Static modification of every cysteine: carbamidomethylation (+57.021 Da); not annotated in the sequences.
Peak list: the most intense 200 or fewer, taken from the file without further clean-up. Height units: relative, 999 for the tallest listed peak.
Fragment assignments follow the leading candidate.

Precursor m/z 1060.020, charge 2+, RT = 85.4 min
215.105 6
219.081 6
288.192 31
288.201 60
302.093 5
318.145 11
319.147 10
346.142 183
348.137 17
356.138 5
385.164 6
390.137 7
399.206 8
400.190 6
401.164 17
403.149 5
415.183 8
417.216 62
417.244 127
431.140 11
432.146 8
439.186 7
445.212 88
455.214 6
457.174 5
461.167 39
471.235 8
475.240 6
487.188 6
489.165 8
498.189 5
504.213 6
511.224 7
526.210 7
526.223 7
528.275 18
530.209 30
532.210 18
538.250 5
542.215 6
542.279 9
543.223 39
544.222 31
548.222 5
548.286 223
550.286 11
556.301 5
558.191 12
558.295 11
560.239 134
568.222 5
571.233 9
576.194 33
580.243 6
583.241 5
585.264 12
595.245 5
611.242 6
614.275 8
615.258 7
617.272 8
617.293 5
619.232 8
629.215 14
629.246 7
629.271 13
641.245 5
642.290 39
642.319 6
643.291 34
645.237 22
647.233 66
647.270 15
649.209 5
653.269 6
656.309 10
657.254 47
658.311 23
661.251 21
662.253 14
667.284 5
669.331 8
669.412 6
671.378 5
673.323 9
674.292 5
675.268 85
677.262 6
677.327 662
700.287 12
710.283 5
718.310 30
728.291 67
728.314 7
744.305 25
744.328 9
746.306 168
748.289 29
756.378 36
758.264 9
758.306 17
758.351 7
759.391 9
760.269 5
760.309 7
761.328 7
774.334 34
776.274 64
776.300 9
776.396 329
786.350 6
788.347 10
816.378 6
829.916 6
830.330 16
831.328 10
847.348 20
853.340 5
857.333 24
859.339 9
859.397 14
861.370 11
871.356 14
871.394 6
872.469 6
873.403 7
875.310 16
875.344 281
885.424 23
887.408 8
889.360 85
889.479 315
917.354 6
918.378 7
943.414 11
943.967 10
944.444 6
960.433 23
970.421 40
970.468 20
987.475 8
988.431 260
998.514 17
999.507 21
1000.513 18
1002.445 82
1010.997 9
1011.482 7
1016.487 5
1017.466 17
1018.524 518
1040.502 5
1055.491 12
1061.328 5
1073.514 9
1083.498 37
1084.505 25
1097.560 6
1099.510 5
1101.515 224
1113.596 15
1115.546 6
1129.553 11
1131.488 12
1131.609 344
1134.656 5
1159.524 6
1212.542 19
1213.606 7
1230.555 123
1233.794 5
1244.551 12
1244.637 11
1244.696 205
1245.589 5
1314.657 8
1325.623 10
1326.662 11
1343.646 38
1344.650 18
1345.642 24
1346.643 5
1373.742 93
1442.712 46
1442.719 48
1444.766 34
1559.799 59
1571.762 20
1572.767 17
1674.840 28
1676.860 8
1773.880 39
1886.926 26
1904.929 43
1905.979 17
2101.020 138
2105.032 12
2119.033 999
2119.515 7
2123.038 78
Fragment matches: 215.105 [b2+], 288.201 [y2+], 318.145 [a3+], 346.142 [b3+], 401.164 [internal-VDDA], 417.216 [a4+], 417.244 [y3+], 431.140 [internal-DDAE], 445.212 [b4+], 461.167 [internal-DMVD], 548.286 [y4+], 560.239 [b5+], 647.270 [a6+], 657.254 [b6-H2O+], 675.268 [b6+], 677.327 [y5+], 718.310 [a7+], 728.291 [b7-H2O+], 746.306 [b7+], 776.396 [y6+], 847.348 [a8+], 857.333 [b8-H2O+], 872.469 [y7-NH3+], 875.344 [b8+], 889.479 [y7+], 943.967 [y16-H2O++], 944.444 [y16-NH3++], 960.433 [a9+], 970.421 [b9-H2O+], 988.431 [b9+], 1018.524 [y8+], 1073.514 [a10+], 1083.498 [b10-H2O+], 1084.505 [b10-H2O+ 13C], 1101.515 [b10+], 1113.596 [y9-H2O+], 1131.609 [y9+], 1212.542 [b11-H2O+], 1230.555 [b11+], 1244.696 [y10+], 1325.623 [b12-H2O+], 1343.646 [b12+], 1344.650 [b12+ 13C], 1345.642 [b12+ 13C2], 1346.643 [b12+ 13C3], 1373.742 [y11+], 1442.712 [b13+], 1444.766 [y12+], 1559.799 [y13+], 1571.762 [b14+], 1572.767 [b14+ 13C], 1674.840 [y14+], 1773.880 [y15+], 1886.926 [y16-H2O+], 1904.929 [y16+], 2119.033 [precursor+]
Likeliest peptide: VDMVDDAELLELVEMEIR, probability 0.99
Modified residues: none; Molecular formula: C90H151N21O33S2; Calculated mass: 2118.0225 Da; Cleavages seen: 15 of 17; Protein match: Elongation factor Tu (tuf, A5FIJ9); Protein's organism: Flavobacterium johnsoniae; Precursor neutral mass: 2118.025 Da; Residues the ladder does not order: V1-D2, I17-R18

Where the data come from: Biological source: Flavobacterium johnsoniae. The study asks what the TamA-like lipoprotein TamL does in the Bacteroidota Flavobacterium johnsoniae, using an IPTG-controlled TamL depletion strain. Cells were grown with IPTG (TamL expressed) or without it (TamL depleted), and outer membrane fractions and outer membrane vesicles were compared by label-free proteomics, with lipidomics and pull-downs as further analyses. Sample conditions: medium: CYE medium. Digestion of the proteins employed trypsin. Mass spectrometer: timsTOF Pro.